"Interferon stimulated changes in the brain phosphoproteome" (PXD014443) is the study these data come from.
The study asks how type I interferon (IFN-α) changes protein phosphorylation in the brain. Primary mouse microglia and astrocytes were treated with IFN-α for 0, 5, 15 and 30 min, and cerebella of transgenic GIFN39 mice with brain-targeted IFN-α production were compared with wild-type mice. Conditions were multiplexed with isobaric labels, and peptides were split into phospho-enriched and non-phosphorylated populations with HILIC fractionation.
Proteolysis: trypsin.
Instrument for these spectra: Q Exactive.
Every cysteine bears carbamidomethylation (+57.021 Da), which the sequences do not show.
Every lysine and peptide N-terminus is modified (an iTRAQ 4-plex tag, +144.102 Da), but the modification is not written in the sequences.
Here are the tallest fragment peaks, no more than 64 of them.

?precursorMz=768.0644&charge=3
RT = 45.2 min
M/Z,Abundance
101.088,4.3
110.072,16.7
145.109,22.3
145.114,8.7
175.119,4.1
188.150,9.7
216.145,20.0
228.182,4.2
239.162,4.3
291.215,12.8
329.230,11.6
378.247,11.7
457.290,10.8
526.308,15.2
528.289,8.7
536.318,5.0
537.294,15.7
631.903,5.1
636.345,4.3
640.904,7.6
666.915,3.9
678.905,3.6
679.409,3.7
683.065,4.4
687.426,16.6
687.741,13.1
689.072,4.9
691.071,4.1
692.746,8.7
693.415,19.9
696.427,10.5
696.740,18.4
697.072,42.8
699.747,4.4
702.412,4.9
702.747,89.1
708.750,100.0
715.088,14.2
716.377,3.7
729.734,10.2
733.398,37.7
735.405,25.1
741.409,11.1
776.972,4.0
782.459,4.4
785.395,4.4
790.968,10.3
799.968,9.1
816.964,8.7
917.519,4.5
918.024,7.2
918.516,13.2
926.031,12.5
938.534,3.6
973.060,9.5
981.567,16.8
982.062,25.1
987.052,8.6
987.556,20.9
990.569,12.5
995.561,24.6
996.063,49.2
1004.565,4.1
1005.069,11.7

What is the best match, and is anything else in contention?
ALQS(ph)PKRPRS(ph)PGSNSK
Probability correct: 99%
Other candidates: n/a

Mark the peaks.
whole tag 145.109; a1 188.150; b1 216.145; y1 291.215; b2 329.230; y2 378.247; b3 457.290; b4-H3PO4 526.308; y9-H3PO4++ 528.289; y5 636.345; y6-NH3 716.377; y6 733.398; prec-H3PO4+++ 735.405; b10++ 785.395; y12-H3PO4++ 790.968

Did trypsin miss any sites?
The count is 2, after K6 and R9.

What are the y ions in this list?
y1, y2, y5 and y6.

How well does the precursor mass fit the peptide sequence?
Calculation gives m/z 768.0646, hence an error of -0.3 ppm.

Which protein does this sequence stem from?
General transcription factor II-I (Gtf2i, Q9ESZ8), residues 665 to 680.